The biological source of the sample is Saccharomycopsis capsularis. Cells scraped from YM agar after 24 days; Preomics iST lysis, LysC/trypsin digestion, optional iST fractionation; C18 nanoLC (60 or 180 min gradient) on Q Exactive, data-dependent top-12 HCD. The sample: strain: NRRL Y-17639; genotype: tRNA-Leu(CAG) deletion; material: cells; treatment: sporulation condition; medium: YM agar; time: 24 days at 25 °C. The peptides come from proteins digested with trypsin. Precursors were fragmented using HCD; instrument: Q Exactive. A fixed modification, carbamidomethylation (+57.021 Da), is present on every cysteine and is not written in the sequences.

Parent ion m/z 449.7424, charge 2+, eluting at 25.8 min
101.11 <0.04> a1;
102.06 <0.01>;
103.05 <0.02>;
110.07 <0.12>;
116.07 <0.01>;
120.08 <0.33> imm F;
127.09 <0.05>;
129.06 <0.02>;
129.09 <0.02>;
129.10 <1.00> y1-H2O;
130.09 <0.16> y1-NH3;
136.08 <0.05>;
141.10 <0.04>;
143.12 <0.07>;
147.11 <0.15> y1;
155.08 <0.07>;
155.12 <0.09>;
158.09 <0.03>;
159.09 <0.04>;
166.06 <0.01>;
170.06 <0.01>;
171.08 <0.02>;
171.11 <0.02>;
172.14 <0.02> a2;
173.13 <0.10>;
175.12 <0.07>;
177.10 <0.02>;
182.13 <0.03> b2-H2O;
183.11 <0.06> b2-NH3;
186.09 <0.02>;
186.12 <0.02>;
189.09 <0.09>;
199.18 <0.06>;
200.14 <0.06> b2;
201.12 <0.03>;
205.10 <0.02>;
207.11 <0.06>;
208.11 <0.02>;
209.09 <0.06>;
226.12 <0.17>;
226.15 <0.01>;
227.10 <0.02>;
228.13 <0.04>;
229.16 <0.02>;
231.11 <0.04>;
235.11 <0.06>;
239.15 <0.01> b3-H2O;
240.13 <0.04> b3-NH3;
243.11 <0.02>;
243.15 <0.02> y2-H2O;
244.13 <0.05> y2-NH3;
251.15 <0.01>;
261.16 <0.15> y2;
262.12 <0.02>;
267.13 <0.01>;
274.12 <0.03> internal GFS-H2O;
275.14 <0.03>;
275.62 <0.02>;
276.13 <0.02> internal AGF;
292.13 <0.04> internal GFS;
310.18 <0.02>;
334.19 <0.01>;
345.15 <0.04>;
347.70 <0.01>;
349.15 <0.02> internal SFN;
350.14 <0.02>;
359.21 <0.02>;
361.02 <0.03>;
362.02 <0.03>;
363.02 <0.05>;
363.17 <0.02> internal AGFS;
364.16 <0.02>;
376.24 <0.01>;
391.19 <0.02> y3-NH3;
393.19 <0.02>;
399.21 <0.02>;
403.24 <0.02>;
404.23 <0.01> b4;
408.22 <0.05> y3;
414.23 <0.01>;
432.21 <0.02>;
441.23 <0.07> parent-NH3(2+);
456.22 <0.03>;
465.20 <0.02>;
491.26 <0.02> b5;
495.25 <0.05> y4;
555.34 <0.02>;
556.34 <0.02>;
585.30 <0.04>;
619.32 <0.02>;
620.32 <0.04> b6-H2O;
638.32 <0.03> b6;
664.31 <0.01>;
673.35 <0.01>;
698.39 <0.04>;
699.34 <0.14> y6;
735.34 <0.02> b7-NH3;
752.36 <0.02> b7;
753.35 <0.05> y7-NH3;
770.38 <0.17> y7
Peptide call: KAGFSFNK (confidence 99%)
Modifications: none; Error: -0.7 ppm; Bond coverage: 6 of 7; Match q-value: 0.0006